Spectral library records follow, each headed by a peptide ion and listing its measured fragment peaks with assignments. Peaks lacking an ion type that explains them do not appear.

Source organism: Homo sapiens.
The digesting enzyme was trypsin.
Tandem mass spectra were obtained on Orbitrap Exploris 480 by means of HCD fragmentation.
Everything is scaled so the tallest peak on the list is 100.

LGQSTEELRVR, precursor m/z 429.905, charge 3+
143.118 8 a2
171.113 9 b2
175.119 7 y1
186.087 3 int. GQ
272.190 7 y4(2+)
274.187 2 y2
336.711 3 y5(2+)
401.233 4 y6(2+)
451.756 8 y7(2+)
495.272 33 y8(2+)
543.374 2 y4
550.297 4 y9-H2O(2+)
550.789 10 y9-NH3(2+)
559.301 22 y9(2+)
578.807 4 y10-H2O(2+)
579.298 8 y10-NH3(2+)
587.812 100 y10(2+)
Estimated confidence: confident

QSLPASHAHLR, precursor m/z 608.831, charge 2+
173.128 5 int. SL-CO
175.119 13 y1
188.103 6 a2
198.087 15 b2-H2O
199.071 5 b2-NH3
201.123 5 int. SL
216.098 17 b2
288.203 22 y2
301.187 4 a3
311.171 22 b3-H2O
329.182 16 b3
360.699 5 y6(2+)
425.262 5 y3
444.744 45 y8(2+)
496.299 10 y4
501.286 12 y9(2+)
599.826 40 prec-H2O(2+)
600.320 59 prec-NH3(2+)
633.358 8 y5
720.390 12 y6
791.426 11 y7
871.451 5 y8-NH3
888.480 100 y8
1001.564 7 y9
Estimated confidence: confident